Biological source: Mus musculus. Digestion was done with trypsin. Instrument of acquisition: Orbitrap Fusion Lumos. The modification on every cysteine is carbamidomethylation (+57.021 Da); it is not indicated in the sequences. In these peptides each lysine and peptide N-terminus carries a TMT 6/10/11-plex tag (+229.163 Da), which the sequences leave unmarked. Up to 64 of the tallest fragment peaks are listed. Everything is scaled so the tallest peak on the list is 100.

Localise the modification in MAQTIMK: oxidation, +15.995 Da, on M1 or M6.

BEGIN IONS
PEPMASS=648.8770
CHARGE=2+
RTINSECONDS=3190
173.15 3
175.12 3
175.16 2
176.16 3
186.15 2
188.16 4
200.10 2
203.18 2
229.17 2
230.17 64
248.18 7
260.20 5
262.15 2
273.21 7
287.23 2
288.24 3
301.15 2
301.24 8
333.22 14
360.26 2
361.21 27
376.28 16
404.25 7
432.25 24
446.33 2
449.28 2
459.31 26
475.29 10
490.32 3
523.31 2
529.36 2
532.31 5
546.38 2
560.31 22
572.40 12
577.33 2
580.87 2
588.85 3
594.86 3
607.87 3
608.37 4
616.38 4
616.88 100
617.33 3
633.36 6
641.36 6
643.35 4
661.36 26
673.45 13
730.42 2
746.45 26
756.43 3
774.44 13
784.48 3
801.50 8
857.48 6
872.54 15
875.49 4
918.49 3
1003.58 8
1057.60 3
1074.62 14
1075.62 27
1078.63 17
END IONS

The observation of b1 at 361.21, b2 at 432.25 and b4 at 661.36 is consistent with M6 and inconsistent with M1. Result: site M6, MAQTIM(ox)K.

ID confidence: 99%
Fragment annotation: 376.28 (y1), 523.31 (y2), 361.21 (b1), 432.25 (b2), 560.31 (b3), 661.36 (b4), 774.44 (b5), 459.31 (y2-CH4SO), 572.40 (y3-CH4SO), 673.45 (y4-CH4SO), 801.50 (y5-CH4SO), 872.54 (y6-CH4SO), 643.35 (b4-H2O), 756.43 (b5-H2O), 857.48 (b6-CH4SO), 333.22 (a1), 404.25 (a2), 532.31 (a3), 633.36 (a4), 746.45 (a5), 616.88 (prec-CH4SO 2+), 301.15 (int. AQT), 230.17 (intact tag)